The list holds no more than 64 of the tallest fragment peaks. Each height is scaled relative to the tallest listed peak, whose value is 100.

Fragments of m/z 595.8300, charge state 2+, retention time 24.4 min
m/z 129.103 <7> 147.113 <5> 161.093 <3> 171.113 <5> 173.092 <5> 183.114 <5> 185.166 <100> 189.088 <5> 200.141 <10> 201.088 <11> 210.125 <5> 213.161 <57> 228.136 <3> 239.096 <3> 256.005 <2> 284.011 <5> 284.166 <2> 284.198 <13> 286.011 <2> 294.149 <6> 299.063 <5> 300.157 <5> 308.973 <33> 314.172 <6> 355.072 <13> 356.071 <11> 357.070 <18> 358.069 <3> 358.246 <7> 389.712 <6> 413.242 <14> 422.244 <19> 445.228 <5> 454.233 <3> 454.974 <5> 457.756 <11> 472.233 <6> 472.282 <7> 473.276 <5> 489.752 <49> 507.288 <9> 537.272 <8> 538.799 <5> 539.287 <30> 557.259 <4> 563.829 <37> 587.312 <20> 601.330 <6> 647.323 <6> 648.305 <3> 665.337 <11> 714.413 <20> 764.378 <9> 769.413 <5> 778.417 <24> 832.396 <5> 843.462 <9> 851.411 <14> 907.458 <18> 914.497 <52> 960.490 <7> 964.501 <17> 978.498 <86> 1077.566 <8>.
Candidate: IVAELQDKM(ox)K - near certain, 99%
Modified residues: oxidation on M9
Formula: C51H91N13O17S
Theoretical neutral mass: 1189.6377 Da
Error: +6.5 ppm
Explained intensity: 75%
Bond coverage: 9 of 9
Species: Homo sapiens
Observed mass: 1189.645 Da
Residues whose order the peaks leave open: none
Fragment ions: {"y1+": 147.113, "y2+": 294.149, "y3+": 422.244, "y4+": 537.272, "y5+": 665.337, "y6+": 778.417, "y6++": 389.712, "y7+": 907.458, "y7++": 454.233, "y8+": 978.498, "y8++": 489.752, "y9+": 1077.566, "y9++": 539.287, "b2+": 213.161, "b3+": 284.198, "b4+": 413.242, "b7+": 769.413, "y1-H2O+": 129.103, "y3-CH4SO+": 358.246, "y4-CH4SO+": 473.276, "y5-CH4SO+": 601.330, "y5-H2O+": 647.323, "y5-NH3+": 648.305, "y7-CH4SO+": 843.462, "y7-H2O++": 445.228, "y8-CH4SO+": 914.497, "y8-H2O+": 960.490, "y8-CH4SO++": 457.756, "y9-CH4SO++": 507.288, "a2+": 185.166, "precursor-CH4SO++": 563.829, "precursor-NH3++": 587.312, "internal VA": 171.113, "internal AE-CO": 173.092, "internal AE": 201.088, "internal VAE": 300.157, "internal AEL": 314.172}

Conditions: Biological source: Homo sapiens. Digested with trypsin. The experiment used HCD for fragmentation.